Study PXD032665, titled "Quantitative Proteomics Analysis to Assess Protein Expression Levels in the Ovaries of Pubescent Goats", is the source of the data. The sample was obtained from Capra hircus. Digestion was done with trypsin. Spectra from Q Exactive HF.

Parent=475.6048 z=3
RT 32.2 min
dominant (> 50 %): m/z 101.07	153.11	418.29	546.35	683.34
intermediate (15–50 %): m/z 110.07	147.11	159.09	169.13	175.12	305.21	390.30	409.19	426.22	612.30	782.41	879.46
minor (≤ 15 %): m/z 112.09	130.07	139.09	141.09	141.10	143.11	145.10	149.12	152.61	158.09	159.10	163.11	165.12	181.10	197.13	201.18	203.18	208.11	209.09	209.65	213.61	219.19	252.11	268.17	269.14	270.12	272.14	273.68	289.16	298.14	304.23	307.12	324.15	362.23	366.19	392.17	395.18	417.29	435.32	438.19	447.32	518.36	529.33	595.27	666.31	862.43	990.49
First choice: [iTRAQ8plex]-IQPVAWHNR
Certainty: 99%
Close rivals: none
Mods: an iTRAQ 8-plex tag on the N-terminus | Precursor neutral mass: 1423.793 Da
Labelled peaks: 418.29 is b1+; 101.07 is imm. Q; 546.35 is b2+; 683.34 is y5+; 110.07 is imm. H; 169.13 is PV-CO internal; 879.46 is y7+; 426.22 is y3+; 175.12 is y1+; 612.30 is y4+; 159.09 is imm. W; 409.19 is y3-NH3+; 782.41 is y6+; 390.30 is a1+; 289.16 is y2+; 324.15 is WH internal; 252.11 is HN internal; 197.13 is PV internal; 395.18 is AWH internal; 272.14 is y2-NH3+; 268.17 is PVA internal; 666.31 is y5-NH3+; 518.36 is a2+; 529.33 is b2-NH3+; 213.61 is y3++; 862.43 is y7-NH3+; 595.27 is y4-NH3+; 298.14 is y4-NH3++; 112.09 is imm. R-NH3; 438.19 is WHN internal; 990.49 is y8-NH3+; 158.09 is y1-NH3+